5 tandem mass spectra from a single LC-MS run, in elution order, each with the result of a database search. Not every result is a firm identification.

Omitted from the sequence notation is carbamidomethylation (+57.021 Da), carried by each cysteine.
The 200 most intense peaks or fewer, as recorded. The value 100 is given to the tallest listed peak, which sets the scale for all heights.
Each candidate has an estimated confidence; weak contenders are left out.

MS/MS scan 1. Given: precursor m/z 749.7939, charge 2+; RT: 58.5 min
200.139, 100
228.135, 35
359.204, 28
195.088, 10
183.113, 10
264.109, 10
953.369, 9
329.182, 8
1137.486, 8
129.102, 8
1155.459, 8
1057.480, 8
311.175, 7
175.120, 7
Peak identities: 175.120 y1; 200.139 a2; 228.135 b2; 311.175 b3-H2O; 329.182 b3; 359.204 y3
Proposed peptides:
* NITTS(ph)STTSS(ph)PSR (prob. 15%)
* NITT(ph)SSTTSS(ph)PSR (prob. 10%)
* NITTSS(ph)TTSS(ph)PSR (prob. 10%)
* NITTSSTTS(ph)S(ph)PSR (prob. 5%)
Localization is not certain.
Neutral mass: 1497.573 Da

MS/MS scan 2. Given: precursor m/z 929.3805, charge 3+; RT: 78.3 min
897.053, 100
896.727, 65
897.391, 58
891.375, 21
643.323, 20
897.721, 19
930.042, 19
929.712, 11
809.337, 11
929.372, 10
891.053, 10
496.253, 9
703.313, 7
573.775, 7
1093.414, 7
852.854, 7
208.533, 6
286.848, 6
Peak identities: 496.253 y4; 573.775 y9(2+); 643.323 y5; 896.727 parent-H3PO4(3+); 897.053 parent-H3PO4(3+)+i; 897.391 parent-H3PO4(3+)+2i; 897.721 parent-H3PO4(3+)+3i
Proposed peptides:
* LIREDENDDS(ph)DEECTNKFYSAR (prob. 45%)
* LIREDENDDSDEECT(ph)NKFYSAR (prob. 15%)
Localization is not certain.
Neutral mass: 2785.120 Da

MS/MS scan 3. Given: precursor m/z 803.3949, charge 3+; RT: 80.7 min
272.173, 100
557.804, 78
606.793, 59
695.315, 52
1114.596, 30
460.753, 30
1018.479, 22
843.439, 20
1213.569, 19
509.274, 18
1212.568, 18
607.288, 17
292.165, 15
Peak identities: 272.173 y2; 292.165 internal YK; 460.753 y9-H3PO4(2+); 509.274 y10-H3PO4(2+); 557.804 y11-H3PO4(2+); 606.793 y11(2+); 695.315 b6; 1018.479 y9; 1114.596 y11-H3PO4; 1212.568 y11; 1213.569 y11+i
Proposed peptides:
* VSQHENPLYKPPPPIASNS(ph)PR (prob. 85%)
* VSQHENPLYKPPPPIAS(ph)NSPR (prob. 5%)
Localization is not certain.
Bond coverage: 4 of 20 | From protein: Dystroglycan 1 (dgn-1, Q22629) | Neutral mass: 2407.163 Da

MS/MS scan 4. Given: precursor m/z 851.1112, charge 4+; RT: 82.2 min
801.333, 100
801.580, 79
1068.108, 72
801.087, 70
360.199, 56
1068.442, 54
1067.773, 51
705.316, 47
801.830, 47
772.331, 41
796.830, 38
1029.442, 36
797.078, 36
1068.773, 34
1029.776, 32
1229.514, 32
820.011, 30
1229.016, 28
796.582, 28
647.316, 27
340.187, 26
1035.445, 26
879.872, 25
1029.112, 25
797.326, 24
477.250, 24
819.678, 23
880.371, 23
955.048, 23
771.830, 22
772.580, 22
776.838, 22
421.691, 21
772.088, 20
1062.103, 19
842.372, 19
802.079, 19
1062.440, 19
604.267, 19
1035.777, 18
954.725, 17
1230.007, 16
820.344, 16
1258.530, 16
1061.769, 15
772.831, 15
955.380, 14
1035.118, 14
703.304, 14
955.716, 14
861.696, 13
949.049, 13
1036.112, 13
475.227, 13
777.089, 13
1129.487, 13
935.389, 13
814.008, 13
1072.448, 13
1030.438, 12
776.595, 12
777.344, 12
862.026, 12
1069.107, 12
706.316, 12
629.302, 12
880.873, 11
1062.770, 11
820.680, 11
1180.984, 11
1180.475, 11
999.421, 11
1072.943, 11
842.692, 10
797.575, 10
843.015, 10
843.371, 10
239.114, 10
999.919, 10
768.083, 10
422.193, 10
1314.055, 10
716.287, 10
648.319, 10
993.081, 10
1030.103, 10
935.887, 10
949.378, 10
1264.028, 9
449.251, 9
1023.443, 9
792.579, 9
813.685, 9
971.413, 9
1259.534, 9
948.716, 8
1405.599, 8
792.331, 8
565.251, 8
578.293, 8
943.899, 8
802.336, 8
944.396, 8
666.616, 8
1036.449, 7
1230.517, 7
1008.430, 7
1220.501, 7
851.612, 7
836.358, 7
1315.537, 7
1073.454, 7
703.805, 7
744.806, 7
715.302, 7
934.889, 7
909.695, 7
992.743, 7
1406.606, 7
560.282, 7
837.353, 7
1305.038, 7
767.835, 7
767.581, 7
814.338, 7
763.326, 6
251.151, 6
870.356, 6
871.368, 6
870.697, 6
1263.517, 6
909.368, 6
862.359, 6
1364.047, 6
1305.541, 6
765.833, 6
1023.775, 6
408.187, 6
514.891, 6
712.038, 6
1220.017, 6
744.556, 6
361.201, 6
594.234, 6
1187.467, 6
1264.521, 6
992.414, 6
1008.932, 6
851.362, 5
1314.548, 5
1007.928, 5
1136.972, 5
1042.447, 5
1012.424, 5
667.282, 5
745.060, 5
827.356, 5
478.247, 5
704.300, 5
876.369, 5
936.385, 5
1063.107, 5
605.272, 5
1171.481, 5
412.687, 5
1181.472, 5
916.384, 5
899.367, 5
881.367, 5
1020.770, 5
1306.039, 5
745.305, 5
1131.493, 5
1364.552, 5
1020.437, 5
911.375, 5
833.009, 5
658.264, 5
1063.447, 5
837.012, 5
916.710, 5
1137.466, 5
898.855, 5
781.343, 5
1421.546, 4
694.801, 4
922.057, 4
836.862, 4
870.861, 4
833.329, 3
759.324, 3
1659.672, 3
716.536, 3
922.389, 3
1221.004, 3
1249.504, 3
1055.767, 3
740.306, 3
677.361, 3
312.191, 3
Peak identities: 340.187 internal IPE; 360.199 y3; 361.201 y3+i; 412.687 y7-H2O(2+); 421.691 y7(2+); 422.193 y7(2+)+i; 475.227 y4; 514.891 y13(3+); 565.251 b10(2+); 578.293 internal PEIHT; 604.267 y5; 605.272 y5+i; 677.361 b6; 703.304 y12(2+); 703.805 y12(2+)+i; 705.316 y6; 706.316 y6+i; 715.302 b18(3+); 763.326 y13-NH3(2+); 771.830 y13(2+); 772.331 y13(2+)+i; 772.831 y13(2+)+2i; 819.678 y21(3+); 820.011 y21(3+)+i; 820.344 y21(3+)+2i; 820.680 y21(3+)+3i; 827.356 y14-H2O(2+); 836.358 y14(2+); 836.862 y14(2+)+i; 842.372 y7; 843.371 y7+i; 871.368 y15-NH3(2+); 879.872 y15(2+); 880.371 y15(2+)+i; 880.873 y15(2+)+2i; 881.367 y15(2+)+3i; 934.889 y16-H2O(2+); 935.389 y16-NH3(2+); 935.887 y16-NH3(2+)+i; 936.385 y16-NH3(2+)+2i; 943.899 y16(2+); 944.396 y16(2+)+i; 954.725 y24(3+); 971.413 y8; 992.414 y25(3+); 992.743 y25(3+)+i; 993.081 y25(3+)+2i; 999.421 y17-NH3(2+); 999.919 y17-NH3(2+)+i; 1007.928 y17(2+); 1008.430 y17(2+)+i; 1008.932 y17(2+)+2i; 1042.447 b9; 1067.773 y27(3+); 1068.108 y27(3+)+i; 1068.442 y27(3+)+2i; 1068.773 y27(3+)+3i; 1072.448 b18(2+); 1072.943 b18(2+)+i; 1073.454 b18(2+)+2i; 1129.487 b10; 1131.493 b20-H3PO4(2+); 1136.972 b19(2+); 1137.466 b19(2+)+i; 1171.481 b20-H2O(2+); 1180.475 b20(2+); 1180.984 b20(2+)+i; 1220.017 y21-H2O(2+); 1220.501 y21-NH3(2+); 1221.004 y21-NH3(2+)+i; 1229.016 y21(2+); 1229.514 y21(2+)+i; 1230.007 y21(2+)+2i; 1230.517 y21(2+)+3i; 1258.530 b11; 1259.534 b11+i; 1263.517 y22-H3PO4(2+); 1264.028 y22-H3PO4(2+)+i; 1264.521 y22-H3PO4(2+)+2i; 1314.055 y23-H3PO4(2+); 1314.548 y23-H3PO4(2+)+i; 1405.599 y12; 1406.606 y12+i
Proposed peptides:
* SIPEIHTS(ph)PSEEQQSEHFESAEHTEDQGR (prob. 75%)
* S(ph)IPEIHTSPSEEQQSEHFESAEHTEDQGR (prob. 10%)
* SIPEIHT(ph)SPSEEQQSEHFESAEHTEDQGR (prob. 5%)
Localization is not certain.
From protein: AO13 ankyrin (unc-44, Q17343) | Neutral mass: 3400.416 Da

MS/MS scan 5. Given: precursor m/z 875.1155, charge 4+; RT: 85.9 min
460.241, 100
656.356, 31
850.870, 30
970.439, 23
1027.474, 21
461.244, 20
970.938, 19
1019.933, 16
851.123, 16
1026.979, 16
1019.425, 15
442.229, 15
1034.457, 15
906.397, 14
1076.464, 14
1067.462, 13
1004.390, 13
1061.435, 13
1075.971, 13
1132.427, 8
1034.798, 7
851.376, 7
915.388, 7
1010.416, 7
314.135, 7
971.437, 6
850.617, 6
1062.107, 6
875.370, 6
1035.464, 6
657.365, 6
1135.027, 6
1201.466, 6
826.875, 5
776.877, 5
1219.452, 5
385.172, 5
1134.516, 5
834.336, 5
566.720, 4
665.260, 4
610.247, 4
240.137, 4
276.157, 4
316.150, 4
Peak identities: 276.157 y2; 314.135 internal PSE; 316.150 b3; 385.172 b4-H3PO4; 442.229 y4-H2O; 460.241 y4; 461.244 y4+i; 566.720 b10(2+); 610.247 b11(2+); 656.356 y6; 657.365 y6+i; 665.260 b12-H2O(2+); 776.877 y13-H3PO4(2+); 850.617 parent-H3PO4(4+); 906.397 b9-H3PO4; 970.439 y16-H3PO4(2+); 970.938 y16-H3PO4(2+)+i; 971.437 y16-H3PO4(2+)+2i; 1004.390 b9; 1010.416 y16-H2O(2+); 1019.425 y16(2+); 1019.933 y16(2+)+i; 1026.979 y17-H3PO4(2+); 1027.474 y17-H3PO4(2+)+i; 1034.457 b10-H3PO4; 1035.464 b10-H3PO4+i; 1061.435 y26(3+); 1067.462 y17-NH3(2+); 1075.971 y17(2+); 1076.464 y17(2+)+i; 1132.427 b10; 1134.516 y19-H3PO4(2+); 1135.027 y19-H3PO4(2+)+i; 1201.466 b11-H2O; 1219.452 b11
Proposed peptides:
* SIDS(ph)PHASEQSQIEEEHERFEES(ph)PVPSEK (prob. 75%)
* SIDSPHAS(ph)EQSQIEEEHERFEES(ph)PVPSEK (prob. 5%)
* S(ph)IDSPHASEQSQIEEEHERFEES(ph)PVPSEK (prob. 5%)
Localization is not certain.
From protein: AO13 ankyrin (unc-44, Q17343) | Neutral mass: 3496.433 Da

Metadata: Sample species: Caenorhabditis elegans. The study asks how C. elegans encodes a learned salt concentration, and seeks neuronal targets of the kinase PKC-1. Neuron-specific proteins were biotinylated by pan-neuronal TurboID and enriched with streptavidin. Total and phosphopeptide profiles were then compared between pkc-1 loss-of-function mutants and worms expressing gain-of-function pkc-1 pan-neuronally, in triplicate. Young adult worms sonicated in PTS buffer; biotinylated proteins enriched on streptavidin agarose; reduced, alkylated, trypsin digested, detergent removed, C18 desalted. Sample conditions: material: whole animals, neuronal proteins labelled by TurboID; genotype: pan-neuronal pkc-1(A160E) gain of function; pan-neuronal TurboID; time: young adult; extract: streptavidin-enriched proteins, phosphopeptides. The protease here was trypsin. Instrument: Q Exactive HF (fragmentation by HCD).